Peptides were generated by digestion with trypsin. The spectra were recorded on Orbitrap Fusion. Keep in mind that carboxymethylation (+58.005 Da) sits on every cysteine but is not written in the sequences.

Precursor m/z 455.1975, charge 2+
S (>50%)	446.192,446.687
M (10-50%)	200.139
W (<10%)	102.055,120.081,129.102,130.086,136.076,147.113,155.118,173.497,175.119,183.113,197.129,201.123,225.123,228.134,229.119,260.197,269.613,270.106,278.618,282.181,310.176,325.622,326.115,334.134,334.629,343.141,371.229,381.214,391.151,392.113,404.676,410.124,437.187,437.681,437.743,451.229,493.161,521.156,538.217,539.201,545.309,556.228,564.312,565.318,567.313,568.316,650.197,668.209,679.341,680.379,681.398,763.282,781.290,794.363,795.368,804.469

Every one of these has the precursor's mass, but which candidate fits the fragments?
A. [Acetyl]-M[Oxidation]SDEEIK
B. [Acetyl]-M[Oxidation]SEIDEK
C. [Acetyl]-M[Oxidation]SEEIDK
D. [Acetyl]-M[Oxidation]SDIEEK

Chosen: A ([Acetyl]-M[Oxidation]SDEEIK).

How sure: 90%
Interpreted peaks: 102.06 -> imm E, 129.10 -> y1-H2O, 130.09 -> y1-NH3, 147.11 -> y1, 260.20 -> y2, 371.23 -> y3-H2O, 392.11 -> b3, 446.19 -> parent-H2O(2+), 446.69 -> parent-NH3(2+), 493.16 -> a4, 521.16 -> b4, 650.20 -> b5, 763.28 -> b6